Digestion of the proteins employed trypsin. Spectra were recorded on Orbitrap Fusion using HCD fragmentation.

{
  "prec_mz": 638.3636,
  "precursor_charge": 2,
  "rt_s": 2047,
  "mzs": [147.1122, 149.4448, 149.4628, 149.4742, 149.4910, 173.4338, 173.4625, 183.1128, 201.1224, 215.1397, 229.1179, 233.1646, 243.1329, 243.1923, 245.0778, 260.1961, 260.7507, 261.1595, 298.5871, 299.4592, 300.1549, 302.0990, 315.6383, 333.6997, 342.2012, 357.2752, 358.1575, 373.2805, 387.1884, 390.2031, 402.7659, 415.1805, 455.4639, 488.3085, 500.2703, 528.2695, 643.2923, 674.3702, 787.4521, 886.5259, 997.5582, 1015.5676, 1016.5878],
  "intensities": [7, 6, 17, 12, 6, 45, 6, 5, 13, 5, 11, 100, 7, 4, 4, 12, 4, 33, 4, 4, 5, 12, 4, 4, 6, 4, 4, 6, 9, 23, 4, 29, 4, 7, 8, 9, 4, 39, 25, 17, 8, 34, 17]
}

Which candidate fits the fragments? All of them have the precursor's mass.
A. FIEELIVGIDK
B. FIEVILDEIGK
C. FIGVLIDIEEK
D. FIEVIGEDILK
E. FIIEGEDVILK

Select D (FIEVIGEDILK). Ion matches (b and y): 5 for A, 7 for B, 3 for C, 10 for D and 5 for E.

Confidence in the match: confident, 99%
Peak labels:
233.1646 a2
674.3702 y6
1015.5676 y9
261.1595 b2
415.1805 internal IGED
787.4521 y7
390.2031 b3
886.5259 y8
201.1224 internal EV-CO
302.0990 internal GED
260.1961 y2
229.1179 internal EV
997.5582 y9-H2O
147.1122 y1
243.1329 internal IE
488.3085 y4
373.2805 y3
342.2012 internal IEV
215.1397 internal IE-CO
300.1549 internal IGE
358.1575 internal EDI
245.0778 internal ED